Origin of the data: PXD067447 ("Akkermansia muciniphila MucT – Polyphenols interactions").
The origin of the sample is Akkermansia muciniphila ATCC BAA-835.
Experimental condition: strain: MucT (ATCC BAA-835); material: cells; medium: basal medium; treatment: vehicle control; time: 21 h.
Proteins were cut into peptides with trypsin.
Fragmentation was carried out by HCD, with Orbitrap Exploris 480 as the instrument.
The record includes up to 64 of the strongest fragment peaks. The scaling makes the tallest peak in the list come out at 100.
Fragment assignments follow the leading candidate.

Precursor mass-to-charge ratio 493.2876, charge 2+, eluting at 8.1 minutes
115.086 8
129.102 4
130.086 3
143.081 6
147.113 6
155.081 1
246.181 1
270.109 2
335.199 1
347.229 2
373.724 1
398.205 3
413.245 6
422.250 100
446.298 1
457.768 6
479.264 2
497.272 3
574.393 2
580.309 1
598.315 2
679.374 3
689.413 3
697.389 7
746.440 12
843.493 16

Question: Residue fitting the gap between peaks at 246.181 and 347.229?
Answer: Gap of 101.048 observed, consistent with residue mass 101.048 for threonine (T).

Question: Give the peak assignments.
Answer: y1 +K = 147.11 | y2 +V = 246.18 | y3 +T = 347.23 | y4 +V = 446.30 | y5 +K = 574.39 | y6 +D = 689.41 | y7 +G = 746.44 | y7 2+ = 373.72 | y8 +P = 843.49 | y8 2+ = 422.25 | y9 2+ +A = 457.77 | b2 +AA = 143.08 | y1-H2O = 129.10 | y1-NH3 = 130.09 | y8-H2O 2+ = 413.25 | a2 = 115.09 | int. PG = 155.08 | int. PGD = 270.11 | int. PGDK = 398.21 | int. PGDKV = 497.27 | int. PGDKVT = 598.32

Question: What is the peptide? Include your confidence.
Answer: AAPGDKVTVK
Posterior probability: 99%

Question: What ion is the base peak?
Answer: You are looking at y8 2+ at m/z 422.250, which corresponds to the last 8 residues (PGDKVTVK), charge 2+.

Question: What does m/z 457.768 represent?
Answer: The peak at m/z 457.768 is the ion y9 2+, which here means the last 9 residues (APGDKVTVK), charge 2+.